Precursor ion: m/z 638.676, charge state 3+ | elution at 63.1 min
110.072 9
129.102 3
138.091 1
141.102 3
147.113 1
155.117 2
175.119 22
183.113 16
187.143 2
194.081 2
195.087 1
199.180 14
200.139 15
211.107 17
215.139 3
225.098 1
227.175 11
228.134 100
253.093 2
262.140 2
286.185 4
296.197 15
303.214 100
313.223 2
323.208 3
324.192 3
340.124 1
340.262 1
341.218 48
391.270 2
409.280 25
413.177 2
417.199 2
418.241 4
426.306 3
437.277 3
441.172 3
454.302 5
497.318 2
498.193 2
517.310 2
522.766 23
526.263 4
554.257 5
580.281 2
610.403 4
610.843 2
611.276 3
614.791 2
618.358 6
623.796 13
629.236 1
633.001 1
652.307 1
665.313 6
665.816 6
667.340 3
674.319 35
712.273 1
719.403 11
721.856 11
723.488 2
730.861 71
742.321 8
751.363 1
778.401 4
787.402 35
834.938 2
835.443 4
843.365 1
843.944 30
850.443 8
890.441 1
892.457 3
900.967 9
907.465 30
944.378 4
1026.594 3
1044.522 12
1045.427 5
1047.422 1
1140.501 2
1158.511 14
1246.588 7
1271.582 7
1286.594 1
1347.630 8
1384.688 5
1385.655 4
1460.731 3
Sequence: LNLIITSDHGMTTVDKR (very high, 99%)
Mods: none
Molecular formula: C81H140N24O27S
Monoisotopic mass: 1913.0040 Da
Intensity explained: 81%
From protein: Ectonucleotide pyrophosphatase/phosphodiesterase family member 7 (ENPP7, Q6UWV6)
Precursor neutral mass: 1913.006 Da
Ions assigned:
- 110.072: imm H
- 175.119: y1
- 187.143: internal IT-CO
- 195.087: internal HG
- 199.180: internal LI-CO
- 200.139: a2
- 211.107: b2-NH3
- 215.139: internal IT
- 225.098: internal DH-CO
- 227.175: internal LI
- 228.134: b2
- 253.093: internal DH
- 286.185: y2-NH3
- 303.214: y2
- 313.223: a3
- 323.208: b3-H2O
- 324.192: b3-NH3
- 340.124: internal SDH
- 340.262: internal LII
- 341.218: b3
- 417.199: internal ITSD
- 418.241: y3
- 426.306: a4
- 437.277: b4-NH3
- 441.172: internal TSDH
- 454.302: b4
- 517.310: y4
- 522.766: y9++
- 580.281: y10++
- 614.791: y11-H2O++
- 618.358: y5
- 623.796: y11++
- 633.001: precursor-NH3+++
- 665.313: y12-H2O++
- 665.816: y12-H2O++ M+1
- 674.319: y12++
- 719.403: y6
- 721.856: y13-H2O++
- 730.861: y13++
- 778.401: y14-H2O++
- 787.402: y14++
- 834.938: y15-H2O++
- 835.443: y15-H2O++ M+1
- 843.944: y15++
- 850.443: y7
- 890.441: y8-NH3
- 892.457: y16-NH3++
- 900.967: y16++
- 907.465: y8
- 1044.522: y9
- 1246.588: y11
- 1347.630: y12

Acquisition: The sample was obtained from Homo sapiens. Enzymatic digestion was performed using trypsin. The technique used to fragment the peptides was HCD.